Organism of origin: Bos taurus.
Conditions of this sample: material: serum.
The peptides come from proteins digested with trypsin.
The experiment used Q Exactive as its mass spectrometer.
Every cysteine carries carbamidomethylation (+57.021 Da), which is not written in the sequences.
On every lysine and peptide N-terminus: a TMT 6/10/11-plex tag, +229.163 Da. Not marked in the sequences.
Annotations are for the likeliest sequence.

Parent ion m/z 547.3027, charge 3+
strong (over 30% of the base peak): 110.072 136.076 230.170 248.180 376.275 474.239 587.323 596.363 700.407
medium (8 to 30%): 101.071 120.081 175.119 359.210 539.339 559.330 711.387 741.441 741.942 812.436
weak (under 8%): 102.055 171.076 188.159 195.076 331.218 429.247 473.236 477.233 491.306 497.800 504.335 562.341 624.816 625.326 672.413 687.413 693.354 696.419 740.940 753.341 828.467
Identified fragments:
ion	m/z
immonium Q	101.07
immonium E	102.06
immonium Y	136.08
cleaved tag	230.17
a1	331.22
b1	359.21
y1	376.28
b2	474.24
y2	539.34
a3	559.33
b3	587.32
y3	596.36
a4	672.41
b4	700.41
y4	711.39
y5	812.44
b5	828.47
Likeliest peptide: EDIIQTDGYK
P(correct): 0.99
Modified residues: only the fixed ones; Theoretical neutral mass: 1638.8870 Da; Intensity explained: 67%; Backbone bonds with an ion: 9 of 9; Species: Bos taurus; Measured neutral mass: 1638.886 Da; Order not shown by the fragments: none